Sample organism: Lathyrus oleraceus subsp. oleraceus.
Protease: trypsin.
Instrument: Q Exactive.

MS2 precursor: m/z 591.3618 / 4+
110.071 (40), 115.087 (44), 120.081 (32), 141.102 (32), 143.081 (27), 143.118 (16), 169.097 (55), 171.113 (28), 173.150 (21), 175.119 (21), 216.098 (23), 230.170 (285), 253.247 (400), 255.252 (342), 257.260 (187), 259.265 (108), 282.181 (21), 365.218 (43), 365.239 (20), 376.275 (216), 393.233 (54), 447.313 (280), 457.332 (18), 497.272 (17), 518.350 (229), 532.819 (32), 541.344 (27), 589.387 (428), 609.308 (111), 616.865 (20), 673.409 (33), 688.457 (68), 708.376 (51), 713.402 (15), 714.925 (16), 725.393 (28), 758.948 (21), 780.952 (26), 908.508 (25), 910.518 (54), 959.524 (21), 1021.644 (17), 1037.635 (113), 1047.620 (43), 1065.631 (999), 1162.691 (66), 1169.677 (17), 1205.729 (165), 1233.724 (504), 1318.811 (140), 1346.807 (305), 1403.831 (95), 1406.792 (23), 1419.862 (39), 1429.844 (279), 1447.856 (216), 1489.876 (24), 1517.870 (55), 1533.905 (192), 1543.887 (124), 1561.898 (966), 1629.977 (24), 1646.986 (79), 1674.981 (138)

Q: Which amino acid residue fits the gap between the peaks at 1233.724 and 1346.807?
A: A residue mass of 113.084, that of leucine or isoleucine (L/I), matches the observed gap of 113.083.

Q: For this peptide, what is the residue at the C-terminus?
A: Lysine, symbol K.

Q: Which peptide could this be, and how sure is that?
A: (tmt)-YSEVK(tmt)PALTNLVAAAK(tmt)
Match probability: 0.99

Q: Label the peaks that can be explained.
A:
115.087 → int. AA-CO
141.102 → int. PA-CO
143.081 → int. AA
143.118 → int. VA-CO
169.097 → int. PA
171.113 → int. VA
216.098 → int. TN
230.170 → tag ion
282.181 → int. PAL
365.239 → a1+
376.275 → y1+
393.233 → b1+
447.313 → y2+
457.332 → int. VK(tmt)
497.272 → int. PALTN
518.350 → y3+
589.387 → y4+
609.308 → b3+
673.409 → int. SEVK(tmt)
688.457 → y5+
708.376 → b4+
1037.635 → a5+
1047.620 → b5-H2O+
1065.631 → b5+
1162.691 → b6+
1205.729 → a7+
1233.724 → b7+
1318.811 → a8+
1346.807 → b8+
1419.862 → a9+
1429.844 → b9-H2O+
1447.856 → b9+
1533.905 → a10+
1543.887 → b10-H2O+
1561.898 → b10+
1646.986 → a11+
1674.981 → b11+

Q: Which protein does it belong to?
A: 5-methyltetrahydropteroyltriglutamate--homocysteine S-methyltransferase (KIW84_032937, A0A068LJH6, Pisum sativum), residues 740 to 755.